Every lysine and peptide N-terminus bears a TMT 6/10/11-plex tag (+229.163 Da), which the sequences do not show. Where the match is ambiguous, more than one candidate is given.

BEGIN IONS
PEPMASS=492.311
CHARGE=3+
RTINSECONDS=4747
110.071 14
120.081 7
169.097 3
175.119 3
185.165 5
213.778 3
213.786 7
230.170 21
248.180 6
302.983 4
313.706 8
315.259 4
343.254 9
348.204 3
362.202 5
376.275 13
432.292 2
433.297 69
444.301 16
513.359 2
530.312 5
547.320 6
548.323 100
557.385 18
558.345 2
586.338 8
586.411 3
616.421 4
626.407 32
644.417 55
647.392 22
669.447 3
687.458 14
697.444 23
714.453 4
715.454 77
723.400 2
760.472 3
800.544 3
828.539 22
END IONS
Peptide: LTLSALVDGK
Probability correct: 99%
PTMs: only the fixed ones; Chemical formula: C61[13C]8H121N13[15N]2O19; Cleavages seen: 9 of 9; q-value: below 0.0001; Neutral mass: 1473.911 Da
What each peak is:
- y1+, 376.28
- y2+, 433.30
- y3+, 548.32
- y4+, 647.39
- y5+, 760.47
- b1+, 343.25
- b2+, 444.30
- b3+, 557.39
- b4+, 644.42
- b5+, 715.45
- b6+, 828.54
- y3-H2O+, 530.31
- b4-H2O+, 626.41
- b5-H2O+, 697.44
- a1+, 315.26
- a4+, 616.42
- a5+, 687.46
- a6+, 800.54
- tag ion, 230.17

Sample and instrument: The analysed material came from Equus caballus. Proteins were proteolysed with trypsin. The spectra were recorded on Q Exactive HF.